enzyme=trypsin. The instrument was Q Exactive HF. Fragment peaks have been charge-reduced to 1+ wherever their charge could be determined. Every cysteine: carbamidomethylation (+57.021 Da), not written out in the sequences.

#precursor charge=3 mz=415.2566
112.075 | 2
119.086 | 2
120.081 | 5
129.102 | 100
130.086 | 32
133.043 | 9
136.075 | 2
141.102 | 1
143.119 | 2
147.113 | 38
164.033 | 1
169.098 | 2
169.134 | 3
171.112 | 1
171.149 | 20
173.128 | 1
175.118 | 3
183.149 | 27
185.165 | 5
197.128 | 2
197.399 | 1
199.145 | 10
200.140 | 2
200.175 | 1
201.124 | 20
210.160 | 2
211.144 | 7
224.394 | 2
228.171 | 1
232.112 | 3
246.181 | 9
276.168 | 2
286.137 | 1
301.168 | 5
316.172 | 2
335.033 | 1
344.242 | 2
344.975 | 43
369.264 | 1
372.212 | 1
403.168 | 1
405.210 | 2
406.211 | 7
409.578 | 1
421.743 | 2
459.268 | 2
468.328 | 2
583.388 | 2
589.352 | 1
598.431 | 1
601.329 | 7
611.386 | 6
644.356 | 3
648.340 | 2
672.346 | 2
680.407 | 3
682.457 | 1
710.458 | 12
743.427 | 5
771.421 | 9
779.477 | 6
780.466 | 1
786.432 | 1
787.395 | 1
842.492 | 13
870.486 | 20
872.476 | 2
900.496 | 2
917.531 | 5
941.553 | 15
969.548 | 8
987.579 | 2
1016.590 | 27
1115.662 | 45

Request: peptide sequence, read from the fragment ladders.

The precursor ion at m/z 415.2566 carries charge 3+, so its neutral mass is 1242.748 Da.

y ladder as read from the C-terminus, with water plus a proton (19.018) as the base:
y1 147.113: +128.095 = K
y2 246.181: +99.068 = V
y3 406.211: +160.030 = C(+57.02)
y5 648.340: +242.129 = maybe E + L/I, or K + N; order not shown
y7 917.531: +269.191 = maybe L/I + R; order not shown
y8 1016.590: +99.059 = V
y9 1115.662: +99.072 = V
What is left from the last y ion to MH+: 128.09 = K

Combined: KVV[269.191 Da][242.129 Da]CVK. These steps give only the mass of each gap.

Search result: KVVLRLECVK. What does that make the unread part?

269.191 = LR (calculated 269.185)
242.129 = LE (calculated 242.127)
The peptide's calculated mass is 1242.748 Da.

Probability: 0.99
Assignments: 147.113 = y1, 246.181 = y2, 406.211 = y3, 648.340 = y5, 917.531 = y7, 459.268 = y7(2+), 1016.590 = y8, 1115.662 = y9, 228.171 = b2, 129.102 = y1-H2O, 130.086 = y1-NH3, 786.432 = y6-H2O, 900.496 = y7-NH3, 210.160 = b2-H2O, 211.144 = b2-NH3, 200.175 = a2, 409.578 = precursor-NH3(3+), 369.264 = int. VLR, 403.168 = int. LEC, 468.328 = int. VVLR, 133.043 = immonium C(cam)